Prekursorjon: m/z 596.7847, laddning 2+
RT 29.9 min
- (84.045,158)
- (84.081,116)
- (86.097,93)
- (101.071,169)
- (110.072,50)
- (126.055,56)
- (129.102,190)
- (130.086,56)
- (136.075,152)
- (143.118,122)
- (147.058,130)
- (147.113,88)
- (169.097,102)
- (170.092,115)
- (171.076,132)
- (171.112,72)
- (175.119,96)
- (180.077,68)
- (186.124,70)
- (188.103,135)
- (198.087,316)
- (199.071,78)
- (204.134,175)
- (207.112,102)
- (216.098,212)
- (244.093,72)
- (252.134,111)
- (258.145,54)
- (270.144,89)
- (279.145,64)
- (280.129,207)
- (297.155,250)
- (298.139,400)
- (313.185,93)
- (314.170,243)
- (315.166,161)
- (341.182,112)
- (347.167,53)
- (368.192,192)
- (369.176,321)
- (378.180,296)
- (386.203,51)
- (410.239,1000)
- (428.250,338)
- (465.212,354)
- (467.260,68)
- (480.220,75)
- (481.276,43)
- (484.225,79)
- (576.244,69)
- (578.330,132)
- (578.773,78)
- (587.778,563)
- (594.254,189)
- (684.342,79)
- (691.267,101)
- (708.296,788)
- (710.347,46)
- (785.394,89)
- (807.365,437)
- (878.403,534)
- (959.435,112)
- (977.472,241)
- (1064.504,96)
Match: QSVAVNESC(pam)GK, 90%
Molecular formula: C47H81N15O19S | Calculated monoisotopic mass: 1191.5554 Da | Cleavages seen: 10 of 10 | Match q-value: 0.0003 | Neutral mass: 1191.555 Da | Order not shown by the fragments: none
Peak annotations: y1 147.11 | y2 204.13 | y3 378.18 | y4 465.21 | y5 594.25 | y6 708.30 | y7 807.37 | y8 878.40 | y9 977.47 | y10 1064.50 | b2 216.10 | b3 315.17 | b4 386.20 | y1-H2O 129.10 | y1-NH3 130.09 | y2-H2O 186.12 | y5-H2O 576.24 | y6-NH3 691.27 | b2-H2O 198.09 | b2-NH3 199.07 | b3-H2O 297.16 | b3-NH3 298.14 | b4-H2O 368.19 | b4-NH3 369.18 | b5-H2O 467.26 | b7-H2O 710.35 | a1 101.07 | a2 188.10 | prec-H2O++ 587.78 | internal VA-CO 143.12 | internal VA 171.11 | internal NE 244.09 | internal SVA 258.15 | Imm-E-H2O 84.05 | Imm-K-NH3 84.08

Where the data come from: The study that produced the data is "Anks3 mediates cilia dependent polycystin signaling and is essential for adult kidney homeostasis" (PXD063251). This sample is of Mus musculus origin. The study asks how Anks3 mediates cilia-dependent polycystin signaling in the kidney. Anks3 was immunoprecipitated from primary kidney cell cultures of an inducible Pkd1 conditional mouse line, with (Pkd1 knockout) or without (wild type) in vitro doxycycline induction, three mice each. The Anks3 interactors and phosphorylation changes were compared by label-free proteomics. Recorded for this sample: strain: Pkd1 flox/flox; Pax8rtTA; TetOCre; material: primary kidney cell culture; extract: anti-Anks3 immunoprecipitate, 75 kDa gel band. The proteins had been digested by trypsin. Acquired on Q Exactive Plus.